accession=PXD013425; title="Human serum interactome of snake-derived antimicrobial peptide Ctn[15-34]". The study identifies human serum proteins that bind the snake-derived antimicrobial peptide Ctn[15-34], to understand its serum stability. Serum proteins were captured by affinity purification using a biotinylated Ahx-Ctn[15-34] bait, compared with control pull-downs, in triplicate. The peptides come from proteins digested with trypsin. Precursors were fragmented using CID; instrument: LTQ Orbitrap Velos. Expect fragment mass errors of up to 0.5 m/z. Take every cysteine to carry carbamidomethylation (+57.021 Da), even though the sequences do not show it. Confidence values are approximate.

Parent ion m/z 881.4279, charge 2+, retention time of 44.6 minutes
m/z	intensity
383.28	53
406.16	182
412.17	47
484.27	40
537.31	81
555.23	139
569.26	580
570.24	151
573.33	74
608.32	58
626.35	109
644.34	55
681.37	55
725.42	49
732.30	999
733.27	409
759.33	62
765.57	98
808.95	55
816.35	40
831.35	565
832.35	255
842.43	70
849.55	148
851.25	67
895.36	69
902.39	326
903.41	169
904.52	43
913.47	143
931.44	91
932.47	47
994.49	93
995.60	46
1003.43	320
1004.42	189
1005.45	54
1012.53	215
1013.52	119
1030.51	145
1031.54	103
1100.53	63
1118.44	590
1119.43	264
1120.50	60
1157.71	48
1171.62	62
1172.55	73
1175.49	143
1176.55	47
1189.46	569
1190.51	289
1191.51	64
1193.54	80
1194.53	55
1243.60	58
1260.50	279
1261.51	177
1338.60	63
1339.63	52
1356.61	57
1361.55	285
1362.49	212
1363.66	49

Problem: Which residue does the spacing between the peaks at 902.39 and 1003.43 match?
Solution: Gap: 101.04 | Match: threonine (T) | Residue mass: 101.05

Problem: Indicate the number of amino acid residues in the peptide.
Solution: Length: 15 residues.

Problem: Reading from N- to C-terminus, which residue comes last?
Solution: Residue: lysine (K).

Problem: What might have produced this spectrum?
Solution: {"SSLRAEDTAVYYCVK": "secure"}

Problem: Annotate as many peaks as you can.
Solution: {"406.16": "y3+", "569.26": "y4+", "570.24": "y4+ isotope", "626.35": "b6-H2O+", "644.34": "b6+", "732.30": "y5+", "733.27": "y5+ isotope", "759.33": "b7+", "831.35": "y6+", "832.35": "y6+ isotope", "842.43": "b8-H2O+", "902.39": "y7+", "903.41": "y7+ isotope", "913.47": "b9-H2O+", "931.44": "b9+", "932.47": "b9+ isotope", "1003.43": "y8+", "1004.42": "y8+ isotope", "1012.53": "b10-H2O+", "1013.52": "b10-H2O+ isotope", "1030.51": "b10+", "1031.54": "b10+ isotope", "1100.53": "y9-H2O+", "1118.44": "y9+", "1119.43": "y9+ isotope", "1175.49": "b11-H2O+", "1193.54": "b11+", "1194.53": "b11+ isotope", "1338.60": "b12-H2O+", "1356.61": "b12+"}